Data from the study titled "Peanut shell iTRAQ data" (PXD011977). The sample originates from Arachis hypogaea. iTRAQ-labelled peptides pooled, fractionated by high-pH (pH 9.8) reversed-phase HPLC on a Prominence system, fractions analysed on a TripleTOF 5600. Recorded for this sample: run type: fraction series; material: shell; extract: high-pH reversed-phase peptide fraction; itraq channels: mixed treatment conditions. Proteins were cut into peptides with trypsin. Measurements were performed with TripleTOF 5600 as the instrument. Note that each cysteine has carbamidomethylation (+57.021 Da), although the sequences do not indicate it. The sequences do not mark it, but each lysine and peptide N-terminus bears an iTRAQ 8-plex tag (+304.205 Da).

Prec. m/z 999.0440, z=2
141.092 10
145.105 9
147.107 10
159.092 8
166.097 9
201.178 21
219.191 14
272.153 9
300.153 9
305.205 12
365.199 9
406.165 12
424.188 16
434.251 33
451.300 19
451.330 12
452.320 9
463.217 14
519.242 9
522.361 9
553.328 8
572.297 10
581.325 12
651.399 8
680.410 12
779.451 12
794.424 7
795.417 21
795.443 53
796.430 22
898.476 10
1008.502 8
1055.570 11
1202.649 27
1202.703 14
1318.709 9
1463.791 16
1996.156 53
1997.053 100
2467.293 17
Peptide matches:
  EFVDPYYQEAK 99%
Chemical formula: C79[13C]14H137N19[15N]2O27; Explained intensity: 34%; Bond coverage: 6 of 10; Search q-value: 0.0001
Peak labels: b_1 at 434.251 | y_2 at 522.361 | a_2 at 553.328 | b_2 at 581.325 | y_3 at 651.399 | y_4 at 779.451 | b_4 at 795.417 | y_7 at 1202.649 | prec at 1997.053